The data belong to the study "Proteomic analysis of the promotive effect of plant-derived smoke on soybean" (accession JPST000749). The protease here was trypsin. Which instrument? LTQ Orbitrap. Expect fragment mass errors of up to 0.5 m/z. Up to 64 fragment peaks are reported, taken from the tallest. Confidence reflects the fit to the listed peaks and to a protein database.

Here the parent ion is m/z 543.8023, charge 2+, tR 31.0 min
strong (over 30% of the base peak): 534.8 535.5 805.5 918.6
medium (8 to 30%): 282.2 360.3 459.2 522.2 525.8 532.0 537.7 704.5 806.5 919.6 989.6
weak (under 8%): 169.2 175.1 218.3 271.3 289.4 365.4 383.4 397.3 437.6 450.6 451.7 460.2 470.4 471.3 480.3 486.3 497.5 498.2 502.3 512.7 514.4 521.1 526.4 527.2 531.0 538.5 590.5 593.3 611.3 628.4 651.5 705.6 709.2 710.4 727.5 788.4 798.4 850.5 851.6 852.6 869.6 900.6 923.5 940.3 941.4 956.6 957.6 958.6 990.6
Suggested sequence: PALTNMVAAAK (confidence 0.99)
Error: -0.2 ppm; Backbone bonds with an ion: 9 of 10; Order not fixed by the main ion series: A10-K11
Explained peaks: b2 (169.2), y2 (218.3), b3 (282.2), y3 (289.4), y4 (360.3), b4-H2O (365.4), b4 (383.4), y5 (459.2), y5 isotope (460.2), b5-NH3 (480.3), b5 (497.5), precursor-H2O 2+ (534.8), b6-NH3 (611.3), b6 (628.4), y7 (704.5), y7 isotope (705.6), b7-NH3 (710.4), b7 (727.5), y8-NH3 (788.4), b8 (798.4), y8 (805.5), y8 isotope (806.5), b9 (869.6), y9-H2O (900.6), y9 (918.6), y9 isotope (919.6), b10-NH3 (923.5), y10 (989.6), y10 isotope (990.6)